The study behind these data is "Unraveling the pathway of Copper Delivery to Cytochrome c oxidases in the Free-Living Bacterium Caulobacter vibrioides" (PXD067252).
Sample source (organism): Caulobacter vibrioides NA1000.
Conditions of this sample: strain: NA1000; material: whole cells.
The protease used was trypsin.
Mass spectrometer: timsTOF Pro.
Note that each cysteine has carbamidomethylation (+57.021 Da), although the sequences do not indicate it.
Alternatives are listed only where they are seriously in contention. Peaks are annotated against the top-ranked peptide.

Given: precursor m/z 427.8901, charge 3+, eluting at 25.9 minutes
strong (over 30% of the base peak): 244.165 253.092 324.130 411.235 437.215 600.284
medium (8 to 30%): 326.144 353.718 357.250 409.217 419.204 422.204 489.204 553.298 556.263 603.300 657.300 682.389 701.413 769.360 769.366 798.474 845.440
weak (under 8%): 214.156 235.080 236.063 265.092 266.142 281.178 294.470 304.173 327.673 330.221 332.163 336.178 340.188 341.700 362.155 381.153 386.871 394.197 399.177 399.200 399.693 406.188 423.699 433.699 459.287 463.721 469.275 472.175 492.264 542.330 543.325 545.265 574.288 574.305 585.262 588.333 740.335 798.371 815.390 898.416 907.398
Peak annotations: y(2) (244.17); y(3) (357.25); y(5) (542.33); y(7) (682.39); y(7)++ (341.70); y(8) (845.44); b(2) (253.09); b(3) (324.13); b(4) (437.22); b(5) (600.28); b(6) (657.30); b(7) (740.34); b(8)++ (399.18); b(2)-H2O (235.08); b(4)-H2O (419.20); b(9)-H2O (907.40); a(4) (409.22); internal-GT[-18.0106]GQ (326.14)
ID: DHALYGT[-18.0106]GQLPK - 0.90
Calculated mass: 1280.6513 Da
Mass error: -2.2 ppm
Backbone bonds with an ion: 9 of 11
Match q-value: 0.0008
Protein: Serine--tRNA ligase (serS, B8GX53)
Position in protein: 207-218
Species: Caulobacter vibrioides
Residues the ladder does not order: D1-H2, P11-K12